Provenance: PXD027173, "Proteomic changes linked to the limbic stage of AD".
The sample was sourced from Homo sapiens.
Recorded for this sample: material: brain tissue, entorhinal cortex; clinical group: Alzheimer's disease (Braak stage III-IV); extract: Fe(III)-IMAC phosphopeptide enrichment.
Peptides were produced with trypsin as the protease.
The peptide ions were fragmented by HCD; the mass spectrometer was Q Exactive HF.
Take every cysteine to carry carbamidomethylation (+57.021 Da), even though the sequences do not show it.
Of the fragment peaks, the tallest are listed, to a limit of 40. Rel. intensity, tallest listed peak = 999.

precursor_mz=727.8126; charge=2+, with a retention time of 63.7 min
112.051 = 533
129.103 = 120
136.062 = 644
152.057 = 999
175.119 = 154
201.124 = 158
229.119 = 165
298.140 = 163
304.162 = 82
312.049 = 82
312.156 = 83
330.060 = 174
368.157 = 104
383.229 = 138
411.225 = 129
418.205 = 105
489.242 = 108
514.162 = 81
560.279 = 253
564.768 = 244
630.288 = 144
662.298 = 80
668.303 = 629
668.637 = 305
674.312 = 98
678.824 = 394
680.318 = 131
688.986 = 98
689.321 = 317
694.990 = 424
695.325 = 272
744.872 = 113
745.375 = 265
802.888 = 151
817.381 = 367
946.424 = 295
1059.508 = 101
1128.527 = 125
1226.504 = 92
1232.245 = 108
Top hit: VES[+79.9663]LEQEAANER
Chance of being right: 99%
Calculated monoisotopic mass: 1453.6086 Da | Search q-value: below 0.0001 | Protein match: Amyloid-beta precursor protein (APP, P05067) | Taxon: Homo sapiens | Order not shown by the fragments: V1-E2
Ion assignments: 175.119 (y1), 201.124 (a2), 229.119 (b2), 298.140 (b3-H3PO4), 304.162 (y2), 411.225 (b4-H3PO4), 418.205 (y3), 489.242 (y4), 560.279 (y5), 564.768 (y10-H3PO4(2+)), 678.824 (p-H3PO4(2+)), 689.321 (y6), 817.381 (y7), 946.424 (y8), 1059.508 (y9), 1128.527 (y10-H3PO4), 1226.504 (y10)